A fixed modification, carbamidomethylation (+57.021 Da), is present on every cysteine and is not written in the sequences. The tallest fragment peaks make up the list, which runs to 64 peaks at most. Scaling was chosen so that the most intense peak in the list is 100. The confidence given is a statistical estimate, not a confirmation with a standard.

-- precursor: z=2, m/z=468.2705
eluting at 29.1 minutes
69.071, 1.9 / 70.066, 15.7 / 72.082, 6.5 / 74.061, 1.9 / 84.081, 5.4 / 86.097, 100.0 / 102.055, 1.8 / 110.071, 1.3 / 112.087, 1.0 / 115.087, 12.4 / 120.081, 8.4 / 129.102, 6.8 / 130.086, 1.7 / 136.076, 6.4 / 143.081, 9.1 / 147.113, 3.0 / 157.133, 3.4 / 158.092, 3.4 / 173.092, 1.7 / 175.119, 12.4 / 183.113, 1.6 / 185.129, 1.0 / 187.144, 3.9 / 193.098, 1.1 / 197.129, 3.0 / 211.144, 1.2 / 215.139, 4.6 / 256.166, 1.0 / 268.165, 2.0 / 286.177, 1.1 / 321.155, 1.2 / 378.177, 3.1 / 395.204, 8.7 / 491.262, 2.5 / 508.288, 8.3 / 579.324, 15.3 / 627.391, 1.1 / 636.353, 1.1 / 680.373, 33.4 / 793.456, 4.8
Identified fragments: L/I immonium (86.097), y6 (680.373), y5 (579.324), a2 (115.087), y1 (175.119), b2 (143.081), y3 (395.204), y4 (508.288), Y immonium (136.076), y7 (793.456), int(IT) (215.139), int(IT-CO) (187.144), int(AI-CO) (157.133), y1-NH3 (158.092), y3-NH3 (378.177), int(IT-H2O) (197.129), y4-NH3 (491.262), int(AIT-H2O) (268.165), T immonium (74.061), int(TA) (173.092), y2-NH3 (321.155), int(AIT) (286.177), R-NH3 immonium (112.087), int(AI) (185.129), b3 (256.166)
What it could be:
1. AAITALGYR | 99%
Modifications: none
Chemical formula: C42H70N12O12
Monoisotopic mass: 934.5236 Da
Cleavages seen: 6 of 8
Taxon: Leishmania mexicana
Measured neutral mass: 934.526 Da

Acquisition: Sample source (organism): Leishmania mexicana MHOM/GT/2001/U1103. Recorded for this sample: run type: fraction series; time: promastigote stage; material: deflagellated cell bodies; extract: detergent-soluble (1% octylglucoside supernatant); fraction: gel slice 3. Digest: trypsin. Spectra from Q Exactive.